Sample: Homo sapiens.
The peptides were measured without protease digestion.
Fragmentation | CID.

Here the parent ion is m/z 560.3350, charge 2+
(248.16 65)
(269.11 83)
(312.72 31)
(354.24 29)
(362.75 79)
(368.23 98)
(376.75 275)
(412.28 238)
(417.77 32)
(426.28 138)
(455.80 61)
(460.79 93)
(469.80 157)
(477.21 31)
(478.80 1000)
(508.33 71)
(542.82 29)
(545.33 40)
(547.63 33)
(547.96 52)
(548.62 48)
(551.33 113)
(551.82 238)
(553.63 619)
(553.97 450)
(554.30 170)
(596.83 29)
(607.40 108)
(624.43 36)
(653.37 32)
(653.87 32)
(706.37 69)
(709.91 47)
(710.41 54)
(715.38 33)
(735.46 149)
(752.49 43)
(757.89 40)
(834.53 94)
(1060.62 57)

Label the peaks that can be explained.
269.11 = y2+ +SY; 624.43 = b5+; 312.72 = b5++; 752.49 = b6+ +Q; 376.75 = b6++; 426.28 = b7++ +V; 469.80 = b8++ +S; 508.33 = b4-NH3+; 607.40 = b5-NH3+; 735.46 = b6-NH3+; 368.23 = b6-NH3++; 834.53 = b7-NH3+; 417.77 = b7-NH3++; 460.79 = b8-H2O++; 551.33 = prec-H2O++; 551.82 = prec-NH3++

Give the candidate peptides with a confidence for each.
RRVLVQVSY, probability 99%

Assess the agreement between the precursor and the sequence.
theoretical_mz=560.3353; error=-0.5 ppm.

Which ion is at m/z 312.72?
The signal at m/z 312.72 is annotated b5++: the first 5 residues (RRVLV), charge 2+.

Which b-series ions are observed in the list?
b5, b6, b7 and b8.

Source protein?
S-adenosylmethionine synthase isoform type-1 (MAT1A, Q00266), residues 312 to 320; number of other genes with the same peptide: 1.